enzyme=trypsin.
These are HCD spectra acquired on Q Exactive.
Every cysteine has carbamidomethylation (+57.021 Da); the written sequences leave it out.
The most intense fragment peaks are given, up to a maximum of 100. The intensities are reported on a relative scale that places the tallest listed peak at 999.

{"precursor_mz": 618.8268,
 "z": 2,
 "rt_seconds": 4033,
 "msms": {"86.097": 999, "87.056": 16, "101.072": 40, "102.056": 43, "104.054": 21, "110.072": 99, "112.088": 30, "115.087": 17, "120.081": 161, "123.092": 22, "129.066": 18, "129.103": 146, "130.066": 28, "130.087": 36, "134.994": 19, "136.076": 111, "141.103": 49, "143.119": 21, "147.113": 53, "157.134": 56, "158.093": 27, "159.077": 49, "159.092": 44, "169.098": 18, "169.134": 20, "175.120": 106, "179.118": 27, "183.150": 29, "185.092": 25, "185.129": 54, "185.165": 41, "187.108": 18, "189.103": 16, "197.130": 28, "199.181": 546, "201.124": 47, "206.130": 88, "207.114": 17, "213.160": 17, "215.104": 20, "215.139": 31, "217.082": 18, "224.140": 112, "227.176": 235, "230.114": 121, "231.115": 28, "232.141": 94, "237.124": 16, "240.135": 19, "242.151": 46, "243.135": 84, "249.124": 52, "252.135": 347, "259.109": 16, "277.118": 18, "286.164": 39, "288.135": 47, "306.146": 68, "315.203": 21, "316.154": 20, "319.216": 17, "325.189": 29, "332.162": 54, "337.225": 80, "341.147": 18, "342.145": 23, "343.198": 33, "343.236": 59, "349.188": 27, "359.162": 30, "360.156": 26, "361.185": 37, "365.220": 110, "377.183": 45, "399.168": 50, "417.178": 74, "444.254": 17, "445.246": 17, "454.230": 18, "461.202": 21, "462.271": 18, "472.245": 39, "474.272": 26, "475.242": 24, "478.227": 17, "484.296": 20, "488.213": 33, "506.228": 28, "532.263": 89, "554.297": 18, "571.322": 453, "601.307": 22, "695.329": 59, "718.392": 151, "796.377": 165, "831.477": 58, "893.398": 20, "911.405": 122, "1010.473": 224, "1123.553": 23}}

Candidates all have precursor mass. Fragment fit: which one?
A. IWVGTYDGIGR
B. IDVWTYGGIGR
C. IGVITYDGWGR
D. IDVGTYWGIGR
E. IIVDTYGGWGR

E - IIVDTYGGWGR.

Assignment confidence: high
Assignments:
86.097: imm(L/I)
112.088: imm(R-NH3)
136.076: imm(Y)
158.093: y(1)-NH3+
159.092: imm(W)
175.120: y(1)+
185.165: int. IV-CO
187.108: int. VD-CO
199.181: a(2)+
213.160: int. IV
215.104: int. VD
217.082: int. DT
227.176: b(2)+
232.141: y(2)+
316.154: int. VDT
475.242: y(4)+
532.263: y(5)+
695.329: y(6)+
796.377: y(7)+
893.398: y(8)-H2O+
911.405: y(8)+
1010.473: y(9)+
1123.553: y(10)+